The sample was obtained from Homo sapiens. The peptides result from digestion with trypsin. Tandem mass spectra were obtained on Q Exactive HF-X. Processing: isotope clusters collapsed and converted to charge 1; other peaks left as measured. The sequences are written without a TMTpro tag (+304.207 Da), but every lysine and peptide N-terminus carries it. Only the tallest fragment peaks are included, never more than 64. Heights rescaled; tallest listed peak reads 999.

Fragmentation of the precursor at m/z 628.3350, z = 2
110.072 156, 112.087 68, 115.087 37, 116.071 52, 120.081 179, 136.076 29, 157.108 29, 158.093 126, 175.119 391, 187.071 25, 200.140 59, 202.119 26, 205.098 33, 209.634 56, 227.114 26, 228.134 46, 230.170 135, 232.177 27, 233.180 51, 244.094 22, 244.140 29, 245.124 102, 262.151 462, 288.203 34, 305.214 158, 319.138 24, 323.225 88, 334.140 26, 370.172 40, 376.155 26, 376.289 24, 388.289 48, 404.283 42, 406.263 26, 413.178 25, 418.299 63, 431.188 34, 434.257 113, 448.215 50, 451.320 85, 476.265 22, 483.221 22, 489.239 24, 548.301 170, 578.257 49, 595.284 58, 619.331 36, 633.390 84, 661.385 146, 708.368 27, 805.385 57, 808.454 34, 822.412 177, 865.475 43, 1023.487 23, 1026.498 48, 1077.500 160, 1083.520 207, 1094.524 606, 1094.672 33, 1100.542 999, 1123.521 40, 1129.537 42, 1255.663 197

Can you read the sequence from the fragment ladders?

The precursor m/z of 628.3350 at charge 2+ translates to a neutral mass of 1254.655 Da.

Reading from the C-terminal end, the y series starts at water plus a proton (19.018):
y1 175.119: +156.101 = R
y2 262.151: +87.032 = S
y? 448.215: +186.064 = possibly W, or A + D, or E + G
y? 595.284: +147.069 = F
y? 708.368: +113.084 = L/I
y? 822.412: +114.044 = N
Subtracting the last y ion from MH+: 433.25 = E with the terminal +304.21

Start at 1.007 (a proton) and follow the b series from the N-terminus:
b1 434.257: +433.250 = E with the terminal +304.21
b2 548.301: +114.044 = N
b3 661.385: +113.084 = L/I
b4 808.454: +147.069 = F
b5 865.475: +57.021 = G
Gap between the last b ion and the whole peptide (MH+, less water): 372.18 = a mass that would fit W + W

From b 865.475, y 262.151 and the neutral mass: 129.04 = E

The spectrum is assigned to ENIFGESR, calculated mass 1254.653 Da. These steps cannot tell L from I.

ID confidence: high, 99%
Assigned peaks:
112.087,imm R-NH3
120.081,imm F
157.108,y1-H2O
158.093,y1-NH3
175.119,y1
244.140,y2-H2O
245.124,y2-NH3
262.151,y2
305.214,intact tag
334.140,int. FGE
406.263,a1
431.188,y4-NH3
434.257,b1
448.215,y4
548.301,b2
578.257,y5-NH3
595.284,y5
619.331,parent-H2O 2+
633.390,a3
661.385,b3
708.368,y6
805.385,y7-NH3
808.454,b4
822.412,y7
865.475,b5
1255.663,parent